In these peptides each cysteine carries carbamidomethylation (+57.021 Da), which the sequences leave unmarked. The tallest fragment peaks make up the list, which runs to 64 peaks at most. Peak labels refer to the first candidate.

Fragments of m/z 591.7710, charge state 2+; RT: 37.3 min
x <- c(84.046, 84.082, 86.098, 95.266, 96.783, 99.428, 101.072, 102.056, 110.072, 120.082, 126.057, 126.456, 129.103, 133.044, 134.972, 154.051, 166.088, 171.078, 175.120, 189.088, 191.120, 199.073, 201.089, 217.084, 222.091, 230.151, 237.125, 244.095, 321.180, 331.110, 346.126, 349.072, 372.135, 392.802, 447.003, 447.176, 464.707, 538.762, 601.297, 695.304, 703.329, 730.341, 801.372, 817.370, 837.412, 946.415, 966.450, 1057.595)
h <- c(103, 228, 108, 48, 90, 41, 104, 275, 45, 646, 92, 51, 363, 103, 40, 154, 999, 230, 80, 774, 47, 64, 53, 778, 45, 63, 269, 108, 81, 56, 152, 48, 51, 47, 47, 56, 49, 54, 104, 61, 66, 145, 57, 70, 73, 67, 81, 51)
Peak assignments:
84.046 E-H2O immonium
84.082 K-NH3 immonium
101.072 Q immonium
102.056 E immonium
120.082 F immonium
166.088 y1
189.088 a2
199.073 b2-H2O
201.089 EA internal
217.084 b2
230.151 TK internal
237.125 y2
244.095 NE internal
346.126 b3
447.176 b4
464.707 b8-H2O²⁺
703.329 b6
817.370 b7
837.412 y7
946.415 b8
966.450 y8
Putative IDs:
1. SEETKQNEAF, 99%
Mods: none
Formula: C49H75N13O21
Calculated mass: 1181.5200 Da
Source protein: Complement C3 (C3, P01027)
Peptide ends: one end was not made by the enzyme
Residues the ladder does not order: S1-E2, K5-Q6

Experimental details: This sample is of Mus musculus origin. Experimental condition: strain: AML12; material: extracellular vesicles from hepatocyte conditioned medium; genotype: wild type; medium: serum-free medium; time: 48 h conditioning; extract: ultracentrifugation EV pellet. Digestion of the proteins employed trypsin. The mass spectrometer was Q Exactive.